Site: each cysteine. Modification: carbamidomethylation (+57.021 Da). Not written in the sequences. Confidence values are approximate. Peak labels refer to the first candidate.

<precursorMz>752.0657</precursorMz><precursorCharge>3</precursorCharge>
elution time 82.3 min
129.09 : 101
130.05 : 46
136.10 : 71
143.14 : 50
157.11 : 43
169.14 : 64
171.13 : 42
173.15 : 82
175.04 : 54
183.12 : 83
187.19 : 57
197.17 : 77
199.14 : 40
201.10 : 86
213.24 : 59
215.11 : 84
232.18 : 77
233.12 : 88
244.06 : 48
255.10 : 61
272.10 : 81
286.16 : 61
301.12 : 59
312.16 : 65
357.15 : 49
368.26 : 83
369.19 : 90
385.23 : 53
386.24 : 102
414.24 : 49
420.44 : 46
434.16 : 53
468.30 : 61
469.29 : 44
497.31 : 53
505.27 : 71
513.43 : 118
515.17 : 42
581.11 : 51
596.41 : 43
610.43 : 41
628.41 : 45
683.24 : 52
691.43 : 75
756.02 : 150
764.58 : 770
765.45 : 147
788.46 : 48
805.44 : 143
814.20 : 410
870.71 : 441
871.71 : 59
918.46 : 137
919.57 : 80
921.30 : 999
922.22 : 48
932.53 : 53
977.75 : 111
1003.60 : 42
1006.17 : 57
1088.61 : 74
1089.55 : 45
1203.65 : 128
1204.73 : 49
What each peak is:
175.04: y1
272.10: y2
385.23: y3
596.41: y5
683.24: y6
420.44: y7(2+)
513.43: y9(2+)
764.58: y13(2+)
814.20: y14(2+)
870.71: y15(2+)
921.30: y16(2+)
977.75: y17(2+)
1006.17: y18(2+)
129.09: b2
244.06: b3
301.12: b4
414.24: b5
515.17: b6
628.41: b7
157.11: y1-H2O
255.10: y2-NH3
368.26: y3-NH3
497.31: b6-H2O
386.24: a5
136.10: immonium Y
What it could be:
1) GADGLTLVPYLEGERSPNLPR, probability 99%
Theoretical neutral mass: 2253.1753 Da
Intensity explained: 59%
Source protein: Xylulose kinase (xylB, I7G1I7)
Neutral mass: 2253.175 Da

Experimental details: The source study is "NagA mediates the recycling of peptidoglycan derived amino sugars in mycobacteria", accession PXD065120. Organism of origin: Mycolicibacterium smegmatis. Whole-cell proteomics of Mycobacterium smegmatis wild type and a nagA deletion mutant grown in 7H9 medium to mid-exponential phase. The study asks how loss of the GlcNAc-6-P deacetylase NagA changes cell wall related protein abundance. Cells grown in 7H9 to OD600 0.8, lysed by lysozyme, bead-beating and sonication; proteins run briefly on SDS-PAGE, in-gel trypsin digestion; nanoLC on Orbitrap Fusion, HCD, label-free. Sample conditions: material: whole cells; medium: Middlebrook 7H9; time: mid-exponential phase (OD600 0.8); genotype: wild type. Proteins were cut into peptides with trypsin. MS/MS acquired on Orbitrap Fusion. Fragments were measured at unit resolution, so match them within 0.5 m/z.